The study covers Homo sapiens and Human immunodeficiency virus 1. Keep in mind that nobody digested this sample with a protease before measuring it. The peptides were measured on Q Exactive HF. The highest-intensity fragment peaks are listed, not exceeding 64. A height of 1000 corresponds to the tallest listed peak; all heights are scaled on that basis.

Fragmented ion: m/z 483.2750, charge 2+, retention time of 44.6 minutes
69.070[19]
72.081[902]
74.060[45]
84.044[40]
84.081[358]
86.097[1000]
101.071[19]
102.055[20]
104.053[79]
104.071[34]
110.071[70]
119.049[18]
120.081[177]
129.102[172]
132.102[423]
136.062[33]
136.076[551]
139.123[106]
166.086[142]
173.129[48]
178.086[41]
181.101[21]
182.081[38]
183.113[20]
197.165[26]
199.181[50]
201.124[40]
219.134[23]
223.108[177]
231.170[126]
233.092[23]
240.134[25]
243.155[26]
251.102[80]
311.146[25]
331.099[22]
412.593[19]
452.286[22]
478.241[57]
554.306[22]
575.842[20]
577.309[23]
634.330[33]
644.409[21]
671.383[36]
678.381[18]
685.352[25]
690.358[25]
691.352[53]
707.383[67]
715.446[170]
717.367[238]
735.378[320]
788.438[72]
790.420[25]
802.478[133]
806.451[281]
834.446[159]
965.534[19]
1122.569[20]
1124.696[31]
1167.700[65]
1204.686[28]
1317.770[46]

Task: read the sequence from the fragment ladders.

Since the precursor at m/z 483.2750 has charge 2+, its neutral mass is 964.535 Da.

The y-ion series, read from the C-terminus, with a start of 19.018 (water plus a proton):
y1 132.102: +113.084 = L/I
y2 231.170: +99.068 = V
y(n) 644.409: +413.239 = residues not identified by this step
y(n) 715.446: +71.037 = A
y(n) 802.478: +87.032 = S
From the final y ion to the whole peptide (MH+): 163.06 = Y

Beginning at a proton (1.007), read the b ions from the N-terminus:
b2 251.102: +250.095 = a gap consistent with C + F, or S + Y
b4 478.241: +227.139 = a gap consistent with A + R, or L/I + N, or Q + V
b5 577.309: +99.068 = V
b6 634.330: +57.021 = G
b7 735.378: +101.048 = T
b8 834.446: +99.068 = V
Step from the final b ion to the whole peptide (MH+ - H2O): 113.09 = L/I

Between the cleavages of b 478.241 and y 644.409, by the precursor mass: 156.10 = R

It matches YSARVGTVL, which is 964.534 Da by calculation. The steps do not tell L from I, so the letters chosen there are not shown by the ladders.

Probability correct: 99%
Peaks accounted for: 72.081 imm(V); 74.060 imm(T); 86.097 imm(L/I); 132.102 y1+; 136.076 imm(Y); 173.129 int TV-CO; 183.113 int TV-H2O; 201.124 int TV; 223.108 a2+; 231.170 y2+; 233.092 b2-H2O+; 251.102 b2+; 478.241 b4+; 577.309 b5+; 634.330 b6+; 644.409 y6+; 707.383 a7+; 715.446 y7+; 717.367 b7-H2O+; 735.378 b7+; 802.478 y8+; 806.451 a8+; 834.446 b8+